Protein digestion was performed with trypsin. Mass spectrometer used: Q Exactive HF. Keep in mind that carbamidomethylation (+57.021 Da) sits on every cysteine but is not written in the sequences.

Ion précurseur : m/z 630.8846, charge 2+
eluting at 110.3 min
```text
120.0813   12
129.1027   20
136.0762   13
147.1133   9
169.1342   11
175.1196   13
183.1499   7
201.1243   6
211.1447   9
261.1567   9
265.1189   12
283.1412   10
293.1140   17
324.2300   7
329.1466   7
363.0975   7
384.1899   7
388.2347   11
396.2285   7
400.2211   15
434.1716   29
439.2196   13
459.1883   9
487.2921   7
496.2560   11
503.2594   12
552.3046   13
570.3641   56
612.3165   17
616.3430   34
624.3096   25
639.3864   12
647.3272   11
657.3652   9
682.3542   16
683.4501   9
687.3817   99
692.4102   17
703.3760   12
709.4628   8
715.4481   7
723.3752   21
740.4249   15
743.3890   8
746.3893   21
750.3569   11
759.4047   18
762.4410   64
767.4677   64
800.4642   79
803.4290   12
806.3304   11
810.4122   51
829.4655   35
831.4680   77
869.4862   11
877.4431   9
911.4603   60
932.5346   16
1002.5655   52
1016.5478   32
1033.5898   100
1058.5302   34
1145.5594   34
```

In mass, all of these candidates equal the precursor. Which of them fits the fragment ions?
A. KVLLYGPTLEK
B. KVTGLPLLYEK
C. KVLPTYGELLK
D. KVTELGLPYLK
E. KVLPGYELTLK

B fits best. Matched b and y fragment ions: 2 for A, 6 for B, 2 for C, 3 for D and 2 for E.

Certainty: secure, 99%
Peak annotations:
ion	m/z
y(1)-H2O	129.1027
immonium Y	136.0762
y(1)	147.1133
b(2)-NH3	211.1447
y(3)	439.2196
y(4)	552.3046
b(7)	709.4628
y(6)	762.4410
y(9)	1033.5898